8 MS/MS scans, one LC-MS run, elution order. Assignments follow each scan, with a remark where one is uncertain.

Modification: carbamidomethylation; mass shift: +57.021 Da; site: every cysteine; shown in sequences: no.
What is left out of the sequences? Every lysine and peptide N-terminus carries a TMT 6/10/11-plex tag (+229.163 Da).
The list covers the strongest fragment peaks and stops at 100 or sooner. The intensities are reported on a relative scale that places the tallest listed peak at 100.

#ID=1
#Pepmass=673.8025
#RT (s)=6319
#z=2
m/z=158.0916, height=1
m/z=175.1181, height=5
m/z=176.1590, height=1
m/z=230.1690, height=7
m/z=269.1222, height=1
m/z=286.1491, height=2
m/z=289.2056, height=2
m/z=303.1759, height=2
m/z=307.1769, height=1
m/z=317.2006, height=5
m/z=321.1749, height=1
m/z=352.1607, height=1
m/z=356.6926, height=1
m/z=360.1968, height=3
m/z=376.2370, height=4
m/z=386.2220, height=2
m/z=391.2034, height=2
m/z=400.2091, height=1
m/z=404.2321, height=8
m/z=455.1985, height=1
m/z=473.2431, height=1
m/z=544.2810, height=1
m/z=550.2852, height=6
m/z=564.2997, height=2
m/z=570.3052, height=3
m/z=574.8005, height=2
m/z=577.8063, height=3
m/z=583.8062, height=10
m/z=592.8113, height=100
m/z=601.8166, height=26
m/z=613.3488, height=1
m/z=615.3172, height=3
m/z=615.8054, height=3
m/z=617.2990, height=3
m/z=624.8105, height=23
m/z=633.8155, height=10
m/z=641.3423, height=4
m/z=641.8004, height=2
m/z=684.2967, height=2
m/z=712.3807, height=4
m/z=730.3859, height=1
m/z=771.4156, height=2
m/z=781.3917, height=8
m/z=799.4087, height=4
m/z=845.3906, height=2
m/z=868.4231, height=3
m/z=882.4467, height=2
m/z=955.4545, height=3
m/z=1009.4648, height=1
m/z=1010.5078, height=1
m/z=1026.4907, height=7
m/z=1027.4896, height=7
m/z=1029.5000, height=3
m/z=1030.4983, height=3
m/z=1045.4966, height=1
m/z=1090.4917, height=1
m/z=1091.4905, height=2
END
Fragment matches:
175.1181  y1
303.1759  y2
317.2006  b1
404.2321  b2
158.0916  y1-NH3
286.1491  y2-NH3
473.2431  y4-CH4SO
544.2810  y5-CH4SO
615.3172  y6-CH4SO
845.3906  y8-H3PO4
386.2220  b2-H2O
570.3052  b4-H3PO4
641.3423  b5-H3PO4
712.3807  b6-H3PO4
799.4087  b7-H3PO4
289.2056  a1
376.2370  a2
624.8105  precursor-H3PO4 2+
641.8004  precursor-CH4SO 2+
230.1690  intact tag
Likeliest peptide: SSPS[Phospho]AASM[Oxidation]QR
Reliability: 0.85
Other candidates: SSPSAAS[Phospho]M[Oxidation]QR [0.10]; SS[Phospho]PSAASM[Oxidation]QR [0.05]
Source protein: Flagellar associated protein (CHLRE_09g387689v5, A0A2K3DDV4) | Species: Chlamydomonas reinhardtii

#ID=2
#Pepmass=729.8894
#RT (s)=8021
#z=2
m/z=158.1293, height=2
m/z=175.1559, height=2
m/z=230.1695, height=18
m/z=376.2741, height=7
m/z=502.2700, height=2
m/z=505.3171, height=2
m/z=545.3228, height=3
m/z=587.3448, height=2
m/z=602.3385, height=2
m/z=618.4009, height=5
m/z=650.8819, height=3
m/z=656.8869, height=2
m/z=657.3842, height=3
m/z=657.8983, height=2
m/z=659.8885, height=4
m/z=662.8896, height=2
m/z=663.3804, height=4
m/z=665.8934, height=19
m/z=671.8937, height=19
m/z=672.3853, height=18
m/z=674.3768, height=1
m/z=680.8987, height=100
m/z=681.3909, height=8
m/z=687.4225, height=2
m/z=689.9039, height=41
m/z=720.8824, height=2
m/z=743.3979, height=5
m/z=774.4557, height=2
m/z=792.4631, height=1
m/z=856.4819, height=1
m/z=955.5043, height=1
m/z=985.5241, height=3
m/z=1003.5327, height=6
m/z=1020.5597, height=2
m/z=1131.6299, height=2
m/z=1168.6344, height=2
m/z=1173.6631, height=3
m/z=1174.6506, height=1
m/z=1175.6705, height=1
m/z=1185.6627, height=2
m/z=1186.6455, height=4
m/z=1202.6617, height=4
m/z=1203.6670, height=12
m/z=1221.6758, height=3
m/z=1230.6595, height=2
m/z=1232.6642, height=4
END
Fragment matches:
376.2741  y1
505.3171  y2
618.4009  y3
587.3448  b3
674.3768  b4
687.4225  y4-H3PO4
774.4557  y5-H3PO4
743.3979  b5-H3PO4
856.4819  b6-H3PO4
985.5241  b7-H3PO4
680.8987  precursor-H3PO4 2+
720.8824  precursor-H2O 2+
230.1695  intact tag
Likeliest peptide: SNRSS[Phospho]LEK
Reliability: 0.95
Source protein: Carbonic anhydrase (Cah6, Q6S7R9) | Species: Chlamydomonas reinhardtii

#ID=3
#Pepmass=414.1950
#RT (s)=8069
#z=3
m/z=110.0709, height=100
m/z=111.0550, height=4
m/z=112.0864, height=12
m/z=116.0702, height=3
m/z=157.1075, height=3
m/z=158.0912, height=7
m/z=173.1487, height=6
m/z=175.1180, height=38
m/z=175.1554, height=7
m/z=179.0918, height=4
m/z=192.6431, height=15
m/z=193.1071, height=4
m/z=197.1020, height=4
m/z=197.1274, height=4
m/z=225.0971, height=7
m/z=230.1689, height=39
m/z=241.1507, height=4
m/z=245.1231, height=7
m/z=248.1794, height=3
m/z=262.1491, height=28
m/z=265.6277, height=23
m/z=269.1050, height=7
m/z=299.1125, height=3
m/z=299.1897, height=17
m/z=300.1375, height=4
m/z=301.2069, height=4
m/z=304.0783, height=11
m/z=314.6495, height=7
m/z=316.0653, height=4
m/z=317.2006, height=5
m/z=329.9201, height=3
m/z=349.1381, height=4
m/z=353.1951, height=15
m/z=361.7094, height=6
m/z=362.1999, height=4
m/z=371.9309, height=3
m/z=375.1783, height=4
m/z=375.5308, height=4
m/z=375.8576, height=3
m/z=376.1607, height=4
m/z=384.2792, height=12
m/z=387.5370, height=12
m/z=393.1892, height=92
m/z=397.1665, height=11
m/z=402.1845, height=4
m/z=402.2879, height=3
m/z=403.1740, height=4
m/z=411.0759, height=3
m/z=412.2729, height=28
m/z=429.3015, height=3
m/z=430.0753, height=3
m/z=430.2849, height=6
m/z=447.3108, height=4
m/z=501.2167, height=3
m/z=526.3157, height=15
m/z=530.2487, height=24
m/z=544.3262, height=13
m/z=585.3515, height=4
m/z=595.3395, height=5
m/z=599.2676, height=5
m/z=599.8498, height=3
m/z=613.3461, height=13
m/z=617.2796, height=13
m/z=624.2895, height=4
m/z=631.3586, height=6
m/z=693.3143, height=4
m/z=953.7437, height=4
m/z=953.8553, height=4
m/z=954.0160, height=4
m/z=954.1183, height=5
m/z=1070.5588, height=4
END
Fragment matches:
175.1180  y1
262.1491  y2
393.1892  y3
530.2487  y4
265.6277  y4 2+
617.2796  y5
397.1665  b1
624.2895  b3
157.1075  y1-H2O
158.0912  y1-NH3
245.1231  y2-NH3
375.1783  y3-H2O
376.1607  y3-NH3
599.2676  y5-H2O
300.1375  y5-H2O 2+
412.2729  b2-H3PO4
526.3157  b3-H3PO4
613.3461  b4-H3PO4
693.3143  b4-H2O
197.1020  internal SH-CO
225.0971  internal SH
269.1050  internal HM
110.0709  imm. H
112.0864  imm. R-NH3
230.1689  intact tag
Likeliest peptide: S[Phospho]LNSHMSR
Reliability: 0.90
Other candidates: SLNS[Phospho]HMSR [0.05]
Source protein: Uncharacterized protein (CHLRE_06g275250v5, A0A2K3DNL9) | Species: Chlamydomonas reinhardtii

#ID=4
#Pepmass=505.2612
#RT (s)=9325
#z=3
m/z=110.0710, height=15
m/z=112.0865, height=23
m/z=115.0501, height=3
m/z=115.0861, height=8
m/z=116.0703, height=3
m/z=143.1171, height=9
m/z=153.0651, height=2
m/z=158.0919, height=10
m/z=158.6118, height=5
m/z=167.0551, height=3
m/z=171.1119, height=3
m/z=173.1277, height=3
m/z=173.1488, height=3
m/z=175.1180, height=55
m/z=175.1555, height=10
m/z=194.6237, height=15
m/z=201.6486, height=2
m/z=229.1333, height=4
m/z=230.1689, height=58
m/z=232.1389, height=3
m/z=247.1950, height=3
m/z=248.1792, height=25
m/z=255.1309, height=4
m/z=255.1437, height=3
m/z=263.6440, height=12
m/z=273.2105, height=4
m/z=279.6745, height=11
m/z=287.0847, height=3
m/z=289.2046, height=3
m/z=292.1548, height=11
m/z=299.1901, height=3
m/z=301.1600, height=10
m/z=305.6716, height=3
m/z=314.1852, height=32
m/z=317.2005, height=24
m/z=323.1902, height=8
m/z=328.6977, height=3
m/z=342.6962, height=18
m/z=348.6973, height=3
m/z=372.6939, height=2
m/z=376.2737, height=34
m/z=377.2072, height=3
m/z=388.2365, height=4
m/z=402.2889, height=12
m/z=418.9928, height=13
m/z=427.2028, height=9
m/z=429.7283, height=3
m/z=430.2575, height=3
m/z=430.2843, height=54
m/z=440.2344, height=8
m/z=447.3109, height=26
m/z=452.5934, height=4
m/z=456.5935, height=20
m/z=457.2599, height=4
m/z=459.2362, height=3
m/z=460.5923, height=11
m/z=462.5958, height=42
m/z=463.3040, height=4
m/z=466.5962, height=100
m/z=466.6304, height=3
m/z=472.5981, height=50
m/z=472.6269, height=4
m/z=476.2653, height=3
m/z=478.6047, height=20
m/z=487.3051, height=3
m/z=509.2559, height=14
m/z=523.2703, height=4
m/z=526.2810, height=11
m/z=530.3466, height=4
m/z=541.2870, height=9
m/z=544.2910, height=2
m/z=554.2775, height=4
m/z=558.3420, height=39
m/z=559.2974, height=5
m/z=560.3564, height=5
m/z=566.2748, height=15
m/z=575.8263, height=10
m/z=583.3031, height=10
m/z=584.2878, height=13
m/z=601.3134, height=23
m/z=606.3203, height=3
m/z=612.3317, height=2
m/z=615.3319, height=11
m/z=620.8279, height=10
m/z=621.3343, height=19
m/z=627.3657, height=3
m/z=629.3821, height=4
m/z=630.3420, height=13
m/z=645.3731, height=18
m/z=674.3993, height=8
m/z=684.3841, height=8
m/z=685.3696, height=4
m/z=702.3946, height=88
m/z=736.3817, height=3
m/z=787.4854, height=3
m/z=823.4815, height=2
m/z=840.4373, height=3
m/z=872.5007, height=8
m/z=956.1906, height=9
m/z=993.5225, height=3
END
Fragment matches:
175.1180  y1
388.2365  y3
194.6237  y3 2+
317.2005  b1
430.2843  b2
558.3420  b3
645.3731  b4
702.3946  b5
872.5007  b7
158.0919  y1-NH3
457.2599  y4-H3PO4
229.1333  y4-H3PO4 2+
544.2910  y5-H3PO4
601.3134  y6-H3PO4
301.1600  y6-H3PO4 2+
429.7283  y9-H3PO4 2+
627.3657  b4-H2O
684.3841  b5-H2O
685.3696  b5-NH3
621.3343  b11-H3PO4 2+
289.2046  a1
402.2889  a2
530.3466  a3
674.3993  a5
472.5981  precursor-H3PO4 3+
112.0865  imm. R-NH3
230.1689  intact tag
Likeliest peptide: SLQSGLGSS[Phospho]GRR
Reliability: 0.95
Source protein: Inositol polyphosphate-related phosphatase domain-containing protein (CHLRE_11g467546v5, A0A2K3D791) | Species: Chlamydomonas reinhardtii

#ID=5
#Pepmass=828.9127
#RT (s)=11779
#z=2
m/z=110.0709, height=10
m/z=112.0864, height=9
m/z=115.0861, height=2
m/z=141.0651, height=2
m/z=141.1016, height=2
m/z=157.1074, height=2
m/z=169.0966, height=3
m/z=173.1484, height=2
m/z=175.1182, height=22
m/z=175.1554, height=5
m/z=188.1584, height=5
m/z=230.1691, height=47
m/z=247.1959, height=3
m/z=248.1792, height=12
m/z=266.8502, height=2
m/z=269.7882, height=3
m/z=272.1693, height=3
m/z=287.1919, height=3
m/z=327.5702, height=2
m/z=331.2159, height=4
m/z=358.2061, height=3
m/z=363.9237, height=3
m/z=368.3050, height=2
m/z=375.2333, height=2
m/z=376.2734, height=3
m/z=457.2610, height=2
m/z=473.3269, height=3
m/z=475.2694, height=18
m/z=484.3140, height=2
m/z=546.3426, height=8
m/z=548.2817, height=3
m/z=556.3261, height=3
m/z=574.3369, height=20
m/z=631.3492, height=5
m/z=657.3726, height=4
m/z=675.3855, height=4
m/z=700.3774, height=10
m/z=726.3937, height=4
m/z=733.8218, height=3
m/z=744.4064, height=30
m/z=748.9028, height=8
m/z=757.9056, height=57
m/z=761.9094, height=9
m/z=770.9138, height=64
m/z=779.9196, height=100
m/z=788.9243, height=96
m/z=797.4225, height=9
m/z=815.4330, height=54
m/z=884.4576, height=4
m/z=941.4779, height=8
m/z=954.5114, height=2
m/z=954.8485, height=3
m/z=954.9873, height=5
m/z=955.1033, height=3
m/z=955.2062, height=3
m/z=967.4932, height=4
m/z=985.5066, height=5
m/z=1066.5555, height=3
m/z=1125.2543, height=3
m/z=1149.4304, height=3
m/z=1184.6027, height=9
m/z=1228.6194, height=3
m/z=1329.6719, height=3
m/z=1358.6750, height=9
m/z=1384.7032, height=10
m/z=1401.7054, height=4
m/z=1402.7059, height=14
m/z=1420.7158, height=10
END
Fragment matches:
175.1182  y1
375.2333  y3
631.3492  y7
815.4330  y9
331.2159  b1
475.2694  b3
574.3369  b4
675.3855  b5
157.1074  y1-H2O
358.2061  y3-NH3
700.3774  y8-H2O
797.4225  y9-H2O
884.4576  y10-H3PO4
1228.6194  y14-H3PO4
457.2610  b3-H2O
556.3261  b4-H2O
657.3726  b5-H2O
744.4064  b6-H3PO4
985.5066  b9-H3PO4
1184.6027  b12-H3PO4
546.3426  a4
779.9196  precursor-H3PO4 2+
112.0864  imm. R-NH3
230.1691  intact tag
Likeliest peptide: TGSVTS[Phospho]PSGAGALSR
Reliability: 0.90
Other candidates: TGSVTS[Phospho]PSAGGALSR [0.10]
Source protein: Uncharacterized protein (CHLRE_16g669000v5, A0A2K3CUC8) | Species: Chlamydomonas reinhardtii

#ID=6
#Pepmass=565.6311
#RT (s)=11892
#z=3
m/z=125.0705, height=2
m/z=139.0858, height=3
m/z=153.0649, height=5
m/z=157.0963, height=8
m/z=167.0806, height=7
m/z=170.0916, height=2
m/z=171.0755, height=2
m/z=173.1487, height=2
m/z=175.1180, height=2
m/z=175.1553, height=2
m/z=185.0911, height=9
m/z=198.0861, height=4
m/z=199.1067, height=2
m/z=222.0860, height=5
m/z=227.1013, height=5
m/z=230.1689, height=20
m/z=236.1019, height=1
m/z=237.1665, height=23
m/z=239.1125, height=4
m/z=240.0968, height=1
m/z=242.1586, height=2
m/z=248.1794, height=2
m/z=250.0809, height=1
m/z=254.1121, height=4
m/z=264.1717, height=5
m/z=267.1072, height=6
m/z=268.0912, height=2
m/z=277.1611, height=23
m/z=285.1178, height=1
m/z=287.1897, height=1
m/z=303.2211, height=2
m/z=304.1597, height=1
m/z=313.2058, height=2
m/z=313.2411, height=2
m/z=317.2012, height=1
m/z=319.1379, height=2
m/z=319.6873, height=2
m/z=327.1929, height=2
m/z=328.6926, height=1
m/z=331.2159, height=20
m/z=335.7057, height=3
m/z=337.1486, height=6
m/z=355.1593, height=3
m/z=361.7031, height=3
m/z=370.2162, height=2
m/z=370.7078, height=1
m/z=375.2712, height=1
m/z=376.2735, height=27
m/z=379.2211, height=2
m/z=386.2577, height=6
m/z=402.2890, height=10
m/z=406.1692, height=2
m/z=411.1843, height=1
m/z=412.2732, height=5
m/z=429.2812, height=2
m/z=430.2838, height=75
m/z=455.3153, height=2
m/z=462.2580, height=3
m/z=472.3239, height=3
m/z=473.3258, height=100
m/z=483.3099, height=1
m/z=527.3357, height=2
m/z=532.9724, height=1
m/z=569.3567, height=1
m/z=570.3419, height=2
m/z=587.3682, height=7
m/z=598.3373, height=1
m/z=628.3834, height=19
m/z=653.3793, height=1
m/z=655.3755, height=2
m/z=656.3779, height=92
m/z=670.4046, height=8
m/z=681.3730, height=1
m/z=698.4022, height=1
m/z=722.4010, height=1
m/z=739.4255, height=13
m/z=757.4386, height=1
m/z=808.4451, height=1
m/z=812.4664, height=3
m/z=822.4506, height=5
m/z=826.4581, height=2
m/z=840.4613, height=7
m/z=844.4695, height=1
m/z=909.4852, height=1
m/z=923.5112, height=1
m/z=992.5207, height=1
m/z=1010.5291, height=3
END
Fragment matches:
376.2735  y1
473.3258  y2
237.1665  y2 2+
587.3682  y3
331.2159  b1
430.2838  b2
527.3357  b3
656.3779  b4
840.4613  b6
455.3153  y2-H2O
569.3567  y3-H2O
570.3419  y3-NH3
670.4046  y4-H3PO4
335.7057  y4-H3PO4 2+
757.4386  y5-H3PO4
379.2211  y5-H3PO4 2+
844.4695  y6-H3PO4
412.2732  b2-H2O
822.4506  b6-H2O
909.4852  b7-H2O
1010.5291  b8-H3PO4
303.2211  a1
402.2890  a2
628.3834  a4
812.4664  a6
532.9724  precursor-H3PO4 3+
157.0963  internal PS-CO
167.0806  internal PS-H2O
185.0911  internal PS
199.1067  internal PE-CO
227.1013  internal PE
411.1843  internal PEPS
230.1689  intact tag
Likeliest peptide: TVPEPSST[Phospho]NPK
Reliability: 0.95
Source protein: Cilia- and flagella-associated protein 52 (CHLRE_12g489750v5, A0A2K3D260) | Species: Chlamydomonas reinhardtii

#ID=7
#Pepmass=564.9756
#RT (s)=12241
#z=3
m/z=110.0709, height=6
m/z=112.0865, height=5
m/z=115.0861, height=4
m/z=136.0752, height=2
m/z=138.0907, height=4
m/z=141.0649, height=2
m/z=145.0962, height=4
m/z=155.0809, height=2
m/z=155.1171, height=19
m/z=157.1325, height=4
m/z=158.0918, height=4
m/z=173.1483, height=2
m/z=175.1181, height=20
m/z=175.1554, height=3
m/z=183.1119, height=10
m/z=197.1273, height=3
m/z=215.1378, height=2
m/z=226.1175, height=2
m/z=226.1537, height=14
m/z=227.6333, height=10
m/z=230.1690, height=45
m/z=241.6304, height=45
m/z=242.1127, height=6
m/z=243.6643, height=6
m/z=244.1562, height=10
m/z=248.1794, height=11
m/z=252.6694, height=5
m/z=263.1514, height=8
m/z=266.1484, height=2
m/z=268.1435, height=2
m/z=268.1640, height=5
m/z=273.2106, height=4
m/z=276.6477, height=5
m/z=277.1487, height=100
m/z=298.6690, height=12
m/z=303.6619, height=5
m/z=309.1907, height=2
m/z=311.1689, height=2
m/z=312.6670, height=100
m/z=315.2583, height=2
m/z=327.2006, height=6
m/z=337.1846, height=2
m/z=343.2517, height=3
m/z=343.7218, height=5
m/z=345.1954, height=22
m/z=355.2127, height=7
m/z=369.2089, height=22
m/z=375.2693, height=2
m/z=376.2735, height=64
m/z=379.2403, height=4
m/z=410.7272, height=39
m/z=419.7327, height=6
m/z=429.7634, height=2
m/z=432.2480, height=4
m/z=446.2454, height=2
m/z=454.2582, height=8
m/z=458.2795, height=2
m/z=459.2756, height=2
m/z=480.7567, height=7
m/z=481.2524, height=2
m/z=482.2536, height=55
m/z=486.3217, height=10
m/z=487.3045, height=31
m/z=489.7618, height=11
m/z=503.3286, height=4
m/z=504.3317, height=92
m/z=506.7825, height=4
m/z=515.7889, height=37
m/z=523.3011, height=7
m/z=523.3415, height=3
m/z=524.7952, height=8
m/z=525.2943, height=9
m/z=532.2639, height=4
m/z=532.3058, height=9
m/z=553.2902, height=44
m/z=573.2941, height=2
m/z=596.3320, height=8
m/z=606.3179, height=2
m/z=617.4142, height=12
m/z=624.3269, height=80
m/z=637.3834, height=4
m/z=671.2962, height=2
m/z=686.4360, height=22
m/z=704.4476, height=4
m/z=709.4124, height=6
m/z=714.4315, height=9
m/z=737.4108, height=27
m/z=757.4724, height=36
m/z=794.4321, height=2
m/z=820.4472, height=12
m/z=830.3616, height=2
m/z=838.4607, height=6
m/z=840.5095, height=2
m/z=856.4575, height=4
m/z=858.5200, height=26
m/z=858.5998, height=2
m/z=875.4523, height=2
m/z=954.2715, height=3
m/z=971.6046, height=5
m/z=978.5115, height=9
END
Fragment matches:
376.2735  y1
504.3317  y2
252.6694  y2 2+
617.4142  y3
345.1954  b1
482.2536  b2
241.6304  b2 2+
553.2902  b3
277.1487  b3 2+
624.3269  b4
312.6670  b4 2+
737.4108  b5
369.2089  b5 2+
838.4607  b6
419.7327  b6 2+
486.3217  y2-H2O
487.3045  y2-NH3
244.1562  y2-NH3 2+
686.4360  y4-H3PO4
343.7218  y4-H3PO4 2+
757.4724  y5-H3PO4
379.2403  y5-H3PO4 2+
858.5200  y6-H3PO4
429.7634  y6-H3PO4 2+
971.6046  y7-H3PO4
268.1435  b3-H2O 2+
606.3179  b4-H2O
303.6619  b4-H2O 2+
820.4472  b6-H2O
410.7272  b6-H2O 2+
446.2454  b7-H2O 2+
978.5115  b8-H3PO4
489.7618  b8-H3PO4 2+
454.2582  a2
525.2943  a3
596.3320  a4
709.4124  a5
197.1273  internal LT-H2O
215.1378  internal LT
110.0709  imm. H
230.1690  intact tag
Likeliest peptide: DHAALTAS[Phospho]IQK
Reliability: 0.98
Source protein: Flagellar associated protein (CHLRE_03g145387v5, A0A2K3DV98) | Species: Chlamydomonas reinhardtii

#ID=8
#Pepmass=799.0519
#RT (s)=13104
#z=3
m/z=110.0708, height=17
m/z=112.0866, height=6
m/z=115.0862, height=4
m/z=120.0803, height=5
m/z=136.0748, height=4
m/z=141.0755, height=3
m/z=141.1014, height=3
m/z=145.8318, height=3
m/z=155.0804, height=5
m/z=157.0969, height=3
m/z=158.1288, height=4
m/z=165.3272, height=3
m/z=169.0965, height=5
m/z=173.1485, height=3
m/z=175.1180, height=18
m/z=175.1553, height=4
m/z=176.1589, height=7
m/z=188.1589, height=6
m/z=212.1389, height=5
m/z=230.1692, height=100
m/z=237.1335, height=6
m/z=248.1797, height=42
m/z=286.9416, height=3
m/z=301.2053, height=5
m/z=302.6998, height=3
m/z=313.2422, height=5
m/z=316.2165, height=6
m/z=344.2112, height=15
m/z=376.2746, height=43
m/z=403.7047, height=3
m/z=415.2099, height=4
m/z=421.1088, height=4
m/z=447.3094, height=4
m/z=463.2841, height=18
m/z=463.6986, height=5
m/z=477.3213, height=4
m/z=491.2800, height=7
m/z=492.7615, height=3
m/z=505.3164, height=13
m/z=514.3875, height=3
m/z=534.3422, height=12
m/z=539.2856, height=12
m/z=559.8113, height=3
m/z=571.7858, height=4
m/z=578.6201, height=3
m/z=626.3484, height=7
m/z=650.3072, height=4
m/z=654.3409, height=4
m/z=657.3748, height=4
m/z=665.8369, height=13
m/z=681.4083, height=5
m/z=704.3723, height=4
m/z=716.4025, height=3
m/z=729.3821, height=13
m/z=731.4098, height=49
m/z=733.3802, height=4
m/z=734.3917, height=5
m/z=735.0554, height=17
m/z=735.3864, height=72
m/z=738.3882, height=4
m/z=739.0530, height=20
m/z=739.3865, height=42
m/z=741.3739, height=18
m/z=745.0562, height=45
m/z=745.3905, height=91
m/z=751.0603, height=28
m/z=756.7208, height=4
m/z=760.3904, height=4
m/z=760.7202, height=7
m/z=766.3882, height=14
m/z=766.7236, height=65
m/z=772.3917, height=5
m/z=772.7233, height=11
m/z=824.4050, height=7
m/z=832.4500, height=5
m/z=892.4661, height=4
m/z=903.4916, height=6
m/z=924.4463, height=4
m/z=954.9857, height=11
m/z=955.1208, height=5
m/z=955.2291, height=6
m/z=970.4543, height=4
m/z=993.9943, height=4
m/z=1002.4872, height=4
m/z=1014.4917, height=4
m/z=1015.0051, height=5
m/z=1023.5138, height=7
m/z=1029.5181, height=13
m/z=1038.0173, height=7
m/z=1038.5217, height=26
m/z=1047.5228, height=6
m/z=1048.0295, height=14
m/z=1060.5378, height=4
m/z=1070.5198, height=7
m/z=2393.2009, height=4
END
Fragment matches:
376.2746  y1
505.3164  y2
731.4098  y4
832.4500  y5
903.4916  y6
344.2112  b1
491.2800  b2
654.3409  b3
741.3739  b4
824.4050  b5-CH4SO
316.2165  a1
463.2841  a2
626.3484  a3
766.3882  precursor-H3PO4 3+
112.0866  imm. R-NH3
120.0803  imm. F
136.0748  imm. Y
230.1692  intact tag
Likeliest peptide: NFYSM[Oxidation]PRPSS[Phospho]ATPEEK
Reliability: 0.55
Other candidates: NFYSM[Oxidation]PRPS[Phospho]SATPEEK [0.35]; NFYS[Phospho]M[Oxidation]PRPSSATPEEK [0.05]
Source protein: Uncharacterized protein (CHLRE_02g077401v5, A0A2K3E099) | Species: Chlamydomonas reinhardtii

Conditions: The biological source of the sample is Chlamydomonas reinhardtii. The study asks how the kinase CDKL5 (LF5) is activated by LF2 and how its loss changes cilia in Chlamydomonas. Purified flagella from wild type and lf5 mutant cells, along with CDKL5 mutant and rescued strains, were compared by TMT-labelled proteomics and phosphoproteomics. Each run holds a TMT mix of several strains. Sample conditions: method: TMT 6-plex, Q Exactive Plus. Digestion was done with trypsin. Fragmentation = HCD.